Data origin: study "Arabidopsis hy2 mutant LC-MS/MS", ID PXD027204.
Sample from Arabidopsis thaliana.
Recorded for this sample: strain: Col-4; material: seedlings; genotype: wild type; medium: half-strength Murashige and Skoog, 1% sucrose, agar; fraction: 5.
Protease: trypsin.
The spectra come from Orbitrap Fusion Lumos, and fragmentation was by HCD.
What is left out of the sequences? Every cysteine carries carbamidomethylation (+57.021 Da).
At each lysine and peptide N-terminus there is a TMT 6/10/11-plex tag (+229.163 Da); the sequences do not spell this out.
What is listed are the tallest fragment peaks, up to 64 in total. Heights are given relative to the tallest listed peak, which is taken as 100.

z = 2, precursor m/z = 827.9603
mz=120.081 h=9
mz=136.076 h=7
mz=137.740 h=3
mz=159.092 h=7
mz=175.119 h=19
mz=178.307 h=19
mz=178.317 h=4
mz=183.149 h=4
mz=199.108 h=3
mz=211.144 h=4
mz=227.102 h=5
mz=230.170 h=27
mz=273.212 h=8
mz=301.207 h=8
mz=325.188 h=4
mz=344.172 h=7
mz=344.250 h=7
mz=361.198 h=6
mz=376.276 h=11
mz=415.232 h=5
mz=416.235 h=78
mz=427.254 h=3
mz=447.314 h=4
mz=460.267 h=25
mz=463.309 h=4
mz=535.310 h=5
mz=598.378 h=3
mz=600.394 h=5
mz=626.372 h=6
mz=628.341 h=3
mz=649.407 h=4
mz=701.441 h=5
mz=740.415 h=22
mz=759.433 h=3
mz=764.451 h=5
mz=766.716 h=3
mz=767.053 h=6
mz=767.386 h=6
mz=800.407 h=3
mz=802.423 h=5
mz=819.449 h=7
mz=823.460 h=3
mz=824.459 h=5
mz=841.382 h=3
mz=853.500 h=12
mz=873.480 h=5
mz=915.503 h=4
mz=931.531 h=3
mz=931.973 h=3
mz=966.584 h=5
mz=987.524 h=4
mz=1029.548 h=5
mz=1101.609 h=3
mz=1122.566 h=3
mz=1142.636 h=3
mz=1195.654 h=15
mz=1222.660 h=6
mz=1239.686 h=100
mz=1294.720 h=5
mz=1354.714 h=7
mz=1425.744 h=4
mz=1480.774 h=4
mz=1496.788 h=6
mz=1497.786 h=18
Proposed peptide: ADPLNILNDVWR
Estimated confidence: firm
Modifications: only the fixed ones | Monoisotopic mass: 1653.9041 Da | Explained intensity: 67% | Observed mass: 1653.906 Da
Annotated peaks: 1239.69 = y10, 416.24 = b2, 230.17 = intact tag, 460.27 = y3, 740.42 = b5, 175.12 = y1, 1195.65 = b9, 853.50 = b6, 273.21 = a1, 301.21 = b1, 819.45 = p-NH3^2, 1354.71 = y11, 344.17 = y2-NH3, 159.09 = immonium W, 1222.66 = y10-NH3, 361.20 = y2, 626.37 = b4, 802.42 = y6, 1294.72 = b10, 966.58 = b7, 1029.55 = y8, 183.15 = int(PL-CO), 325.19 = int(PLN), 211.14 = int(PL), 915.50 = y7, 1142.64 = y9, 598.38 = a4